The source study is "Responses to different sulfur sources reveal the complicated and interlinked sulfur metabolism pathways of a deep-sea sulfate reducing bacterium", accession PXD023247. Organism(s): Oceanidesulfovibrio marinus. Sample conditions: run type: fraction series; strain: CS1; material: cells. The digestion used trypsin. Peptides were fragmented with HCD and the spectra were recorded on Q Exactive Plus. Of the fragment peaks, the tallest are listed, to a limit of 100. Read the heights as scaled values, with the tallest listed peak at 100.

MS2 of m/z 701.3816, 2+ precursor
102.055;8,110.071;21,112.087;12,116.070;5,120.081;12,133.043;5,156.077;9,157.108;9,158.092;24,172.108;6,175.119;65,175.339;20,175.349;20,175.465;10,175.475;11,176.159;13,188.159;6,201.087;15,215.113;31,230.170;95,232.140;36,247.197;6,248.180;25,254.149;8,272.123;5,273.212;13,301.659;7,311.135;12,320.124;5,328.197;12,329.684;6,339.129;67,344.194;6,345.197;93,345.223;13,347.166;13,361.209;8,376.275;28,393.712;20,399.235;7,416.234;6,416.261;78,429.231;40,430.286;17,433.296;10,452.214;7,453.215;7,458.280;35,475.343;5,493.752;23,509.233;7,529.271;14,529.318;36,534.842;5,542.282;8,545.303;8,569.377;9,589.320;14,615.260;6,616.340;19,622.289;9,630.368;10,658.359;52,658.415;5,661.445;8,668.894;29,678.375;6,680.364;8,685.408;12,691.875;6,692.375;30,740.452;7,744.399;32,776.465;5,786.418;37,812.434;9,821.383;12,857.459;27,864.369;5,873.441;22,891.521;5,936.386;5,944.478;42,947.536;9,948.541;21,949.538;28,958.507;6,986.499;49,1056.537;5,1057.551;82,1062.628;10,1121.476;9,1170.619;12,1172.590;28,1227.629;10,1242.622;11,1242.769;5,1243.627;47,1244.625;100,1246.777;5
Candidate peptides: {"(tmt)-DLAEQAEAIGR": 0.99}
Chemical formula: C56[13C]4H101N16[15N]O21
Calculated mass: 1400.7462 Da
Mass error: +1.7 ppm
Explained intensity: 48%
Cleavages seen: 10 of 10
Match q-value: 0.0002
Order not fixed by the main ion series: none
Assigned peaks: 175.119 y1 +R | 232.140 y2 +G | 345.223 y3 +I | 416.261 y4 +A | 545.303 y5 +E | 616.340 y6 +A | 744.399 y7 +Q | 873.441 y8 +E | 944.478 y9 +A | 345.197 b1 +(tmt)-D | 458.280 b2 +L | 529.318 b3 +A | 658.359 b4 +E | 786.418 b5 +Q | 857.459 b6 +A | 986.499 b7 +E | 1170.619 b9 +AI | 157.108 y1-H2O | 158.092 y1-NH3 | 215.113 y2-NH3 | 328.197 y3-NH3 | 399.235 y4-NH3 | 430.286 a2 | 630.368 a4 | 958.507 a7 | 692.375 p-H2O++ | 201.087 int AE | 272.123 int AEA | 102.055 Imm-E | 112.087 Imm-R-NH3 | 230.170 intact tag